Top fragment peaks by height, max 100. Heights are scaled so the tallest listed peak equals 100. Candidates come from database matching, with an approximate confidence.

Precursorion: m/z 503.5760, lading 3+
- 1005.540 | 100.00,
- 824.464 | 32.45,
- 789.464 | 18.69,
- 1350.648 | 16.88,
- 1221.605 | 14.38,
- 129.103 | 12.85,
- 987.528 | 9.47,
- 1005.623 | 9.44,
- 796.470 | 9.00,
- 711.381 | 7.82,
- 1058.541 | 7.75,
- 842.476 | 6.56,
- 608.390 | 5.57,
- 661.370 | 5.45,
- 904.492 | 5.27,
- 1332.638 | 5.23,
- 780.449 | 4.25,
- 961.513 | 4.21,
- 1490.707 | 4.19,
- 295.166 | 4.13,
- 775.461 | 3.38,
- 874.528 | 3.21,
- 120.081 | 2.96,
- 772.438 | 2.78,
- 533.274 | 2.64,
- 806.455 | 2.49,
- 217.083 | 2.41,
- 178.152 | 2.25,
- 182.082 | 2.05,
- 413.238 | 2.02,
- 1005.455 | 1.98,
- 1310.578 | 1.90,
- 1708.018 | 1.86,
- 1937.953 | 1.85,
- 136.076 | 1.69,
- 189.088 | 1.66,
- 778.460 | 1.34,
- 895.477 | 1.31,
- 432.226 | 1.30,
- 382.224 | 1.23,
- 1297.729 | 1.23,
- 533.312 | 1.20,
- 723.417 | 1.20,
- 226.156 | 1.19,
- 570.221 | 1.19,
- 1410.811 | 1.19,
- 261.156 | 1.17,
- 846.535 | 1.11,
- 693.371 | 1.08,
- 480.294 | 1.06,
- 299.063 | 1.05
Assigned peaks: {"136.08": "imm. Y", "182.08": "y1", "780.45": "y6", "895.48": "y7", "1058.54": "y8", "1221.61": "y9", "1332.64": "y10-H2O", "1350.65": "y10"}
Proposed sequence: GTEYYDGKTRRY (confidence 99%)
Calculated monoisotopic mass: 1507.7056 Da; Error: +0.4 ppm; Intensity explained: 16%; Organism: Homo sapiens; Residues the ladder does not order: G1-T2, G7-R11

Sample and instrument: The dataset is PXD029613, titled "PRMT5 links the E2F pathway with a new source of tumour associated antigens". The sample was taken from Homo sapiens. Experimental condition: strain: HCT116; material: colon cancer cells. The experiment did not involve protease digestion of the sample. Source instrument: Orbitrap Fusion Lumos.